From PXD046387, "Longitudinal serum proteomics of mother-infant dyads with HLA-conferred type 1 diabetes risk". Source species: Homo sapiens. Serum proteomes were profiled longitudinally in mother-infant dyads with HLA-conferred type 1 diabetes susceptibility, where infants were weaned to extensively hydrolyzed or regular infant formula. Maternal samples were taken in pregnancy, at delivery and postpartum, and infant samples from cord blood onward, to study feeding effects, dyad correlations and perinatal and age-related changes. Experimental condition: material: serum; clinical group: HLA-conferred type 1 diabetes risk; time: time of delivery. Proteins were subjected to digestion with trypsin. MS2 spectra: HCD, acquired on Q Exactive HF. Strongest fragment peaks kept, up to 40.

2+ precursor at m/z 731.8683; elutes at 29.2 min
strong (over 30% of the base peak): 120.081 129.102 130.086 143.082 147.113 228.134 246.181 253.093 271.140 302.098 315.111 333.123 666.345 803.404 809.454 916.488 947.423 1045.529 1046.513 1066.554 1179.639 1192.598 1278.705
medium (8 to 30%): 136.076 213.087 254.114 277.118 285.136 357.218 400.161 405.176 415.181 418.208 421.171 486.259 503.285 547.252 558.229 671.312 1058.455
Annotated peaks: y1-H2O = 129.102 | b2 = 271.140 | y6 = 803.404 | y1 = 147.113 | y5 = 666.345 | y9 = 1192.598 | y2 = 246.181 | imm(F) = 120.081 | y7 = 916.488 | y1-NH3 = 130.086 | y8 = 1045.529 | b1 = 143.082 | int(HYQE) = 558.229 | imm(Y) = 136.076 | y4 = 503.285 | b3 = 418.208 | y4-NH3 = 486.259 | int(YQE) = 421.171 | int(QFE) = 405.176 | b4 = 547.252 | int(FE) = 277.118 | b2-NH3 = 254.114
Possible peptides:
1. [Carbamyl]-VQFELHYQEVK - 90%
Modifications: carbamylation on the N-terminus; Elemental formula: C67H99N17O20; Error: -2.2 ppm; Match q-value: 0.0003; Source protein: Inter-alpha-trypsin inhibitor heavy chain H2 (ITIH2, P19823); Residues: 177-187; Organism: Homo sapiens; Precursor neutral mass: 1461.722 Da